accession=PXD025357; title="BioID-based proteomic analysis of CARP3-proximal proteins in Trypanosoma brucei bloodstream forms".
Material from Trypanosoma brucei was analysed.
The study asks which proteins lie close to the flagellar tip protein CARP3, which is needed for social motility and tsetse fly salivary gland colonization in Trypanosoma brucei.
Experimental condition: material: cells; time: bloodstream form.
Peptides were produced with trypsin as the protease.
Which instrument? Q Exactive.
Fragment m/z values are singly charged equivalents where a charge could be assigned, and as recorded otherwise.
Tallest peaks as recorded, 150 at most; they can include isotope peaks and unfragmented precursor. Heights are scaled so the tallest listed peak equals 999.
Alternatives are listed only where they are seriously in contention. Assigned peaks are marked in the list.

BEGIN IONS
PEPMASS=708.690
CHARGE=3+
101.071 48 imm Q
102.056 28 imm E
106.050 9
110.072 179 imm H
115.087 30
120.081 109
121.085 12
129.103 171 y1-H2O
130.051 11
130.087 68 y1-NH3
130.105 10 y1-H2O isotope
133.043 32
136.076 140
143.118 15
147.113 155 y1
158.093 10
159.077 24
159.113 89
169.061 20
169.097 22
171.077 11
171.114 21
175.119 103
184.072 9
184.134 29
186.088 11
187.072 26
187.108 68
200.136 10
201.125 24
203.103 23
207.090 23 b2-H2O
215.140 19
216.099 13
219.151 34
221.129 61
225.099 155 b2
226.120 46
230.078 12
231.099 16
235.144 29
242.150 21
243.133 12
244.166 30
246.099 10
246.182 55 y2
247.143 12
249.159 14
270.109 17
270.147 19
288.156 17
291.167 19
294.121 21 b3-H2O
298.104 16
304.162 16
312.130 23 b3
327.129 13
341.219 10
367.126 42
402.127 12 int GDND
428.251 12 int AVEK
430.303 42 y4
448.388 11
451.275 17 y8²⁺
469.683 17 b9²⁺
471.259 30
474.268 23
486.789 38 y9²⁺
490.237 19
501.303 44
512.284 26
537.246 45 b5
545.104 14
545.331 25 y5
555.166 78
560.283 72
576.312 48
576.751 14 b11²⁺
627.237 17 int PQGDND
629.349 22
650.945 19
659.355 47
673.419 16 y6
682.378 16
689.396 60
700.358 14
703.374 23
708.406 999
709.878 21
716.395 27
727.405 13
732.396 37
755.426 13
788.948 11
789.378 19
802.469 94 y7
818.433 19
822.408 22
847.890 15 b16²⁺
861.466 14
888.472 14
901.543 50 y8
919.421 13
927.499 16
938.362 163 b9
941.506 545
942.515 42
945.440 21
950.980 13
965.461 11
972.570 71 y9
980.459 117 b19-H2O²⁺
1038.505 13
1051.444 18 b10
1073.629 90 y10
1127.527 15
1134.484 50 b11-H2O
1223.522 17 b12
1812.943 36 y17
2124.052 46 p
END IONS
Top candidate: HSSPQGDNDLTAVEKDALVK
Est. probability: 99%
Mods: none; Formula: C89H146N26O34; Theoretical neutral mass: 2123.0495 Da; Cleavages seen: 13 of 19; Measured neutral mass: 2123.048 Da; Order not shown by the fragments: H1-S2, P4-Q5, G6-D9, A17-L18